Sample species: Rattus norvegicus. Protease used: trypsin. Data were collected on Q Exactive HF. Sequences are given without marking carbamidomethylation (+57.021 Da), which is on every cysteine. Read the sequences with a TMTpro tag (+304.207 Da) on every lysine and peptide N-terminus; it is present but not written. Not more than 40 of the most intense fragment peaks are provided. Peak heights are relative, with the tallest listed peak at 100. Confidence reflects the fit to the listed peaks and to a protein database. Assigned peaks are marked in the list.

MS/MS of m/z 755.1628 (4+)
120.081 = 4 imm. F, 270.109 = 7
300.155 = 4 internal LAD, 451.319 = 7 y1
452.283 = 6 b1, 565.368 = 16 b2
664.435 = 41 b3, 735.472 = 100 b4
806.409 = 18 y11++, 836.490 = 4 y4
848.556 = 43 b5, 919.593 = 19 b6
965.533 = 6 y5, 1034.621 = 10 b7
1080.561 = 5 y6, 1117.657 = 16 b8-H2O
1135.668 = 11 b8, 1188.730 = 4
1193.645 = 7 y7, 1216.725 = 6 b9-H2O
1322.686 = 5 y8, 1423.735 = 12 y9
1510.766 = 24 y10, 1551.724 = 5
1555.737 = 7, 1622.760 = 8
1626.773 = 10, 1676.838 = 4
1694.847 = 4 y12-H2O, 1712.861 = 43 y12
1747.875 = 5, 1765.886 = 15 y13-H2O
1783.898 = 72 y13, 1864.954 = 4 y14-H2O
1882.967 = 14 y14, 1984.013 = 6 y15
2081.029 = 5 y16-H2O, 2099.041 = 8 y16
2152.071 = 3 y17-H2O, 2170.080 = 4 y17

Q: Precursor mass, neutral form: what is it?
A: The calculation (m/z − 1.00728) × 4 returns 3016.622 Da.

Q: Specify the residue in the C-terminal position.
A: Lysine (K).

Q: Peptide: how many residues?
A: 22 amino acid residues.

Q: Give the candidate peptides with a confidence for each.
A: FLVALADTVATTSTELDENRDK (confidence 99%)

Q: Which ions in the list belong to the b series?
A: b1, b2, b3, b4, b5, b6, b7 and b8.